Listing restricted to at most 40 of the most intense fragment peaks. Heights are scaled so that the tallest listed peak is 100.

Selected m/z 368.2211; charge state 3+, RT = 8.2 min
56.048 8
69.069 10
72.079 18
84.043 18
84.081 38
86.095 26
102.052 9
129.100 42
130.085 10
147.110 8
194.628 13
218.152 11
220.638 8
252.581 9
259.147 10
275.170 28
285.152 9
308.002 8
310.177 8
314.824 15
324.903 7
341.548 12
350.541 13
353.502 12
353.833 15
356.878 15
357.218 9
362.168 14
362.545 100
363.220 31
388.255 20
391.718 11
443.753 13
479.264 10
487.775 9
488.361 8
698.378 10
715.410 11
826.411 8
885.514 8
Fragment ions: 147.11 is y1 +K | 218.15 is y2 +A | 275.17 is y3 +G | 388.26 is y4 +L | 194.63 is y4²⁺ | 259.15 is y5²⁺ +E | 487.78 is y9²⁺ | 129.10 is b2²⁺ +KK | 715.41 is b6 | 885.51 is b8 +LG | 130.09 is y1-NH3 | 479.26 is y9-NH3²⁺ | 698.38 is b6-NH3 | 362.55 is precursor-NH3³⁺ | 72.08 is imm. V | 84.04 is imm. E-H2O | 84.08 is imm. K-NH3 | 86.10 is imm. L/I
Call: KKVETELGAK, 0.99
PTMs: none | Theoretical neutral mass: 1101.6394 Da | Intensity explained: 61% | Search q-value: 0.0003 | Source protein: Succinate dehydrogenase subunit 5 (L484_003374, W9QQ76) | Location: 196-205

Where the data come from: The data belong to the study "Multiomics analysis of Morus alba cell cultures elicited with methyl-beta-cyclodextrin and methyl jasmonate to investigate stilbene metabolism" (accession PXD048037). Species: Morus alba. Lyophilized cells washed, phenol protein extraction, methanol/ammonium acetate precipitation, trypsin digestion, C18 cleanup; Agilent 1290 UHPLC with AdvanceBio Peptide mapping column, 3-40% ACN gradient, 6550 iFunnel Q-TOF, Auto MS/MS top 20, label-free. Sample conditions: material: suspension culture cells; extract: total protein, phenol extraction, tryptic digest. The proteins had been digested by trypsin. Data were collected with CID fragmentation on 6550 iFunnel Q-TOF LC/MS.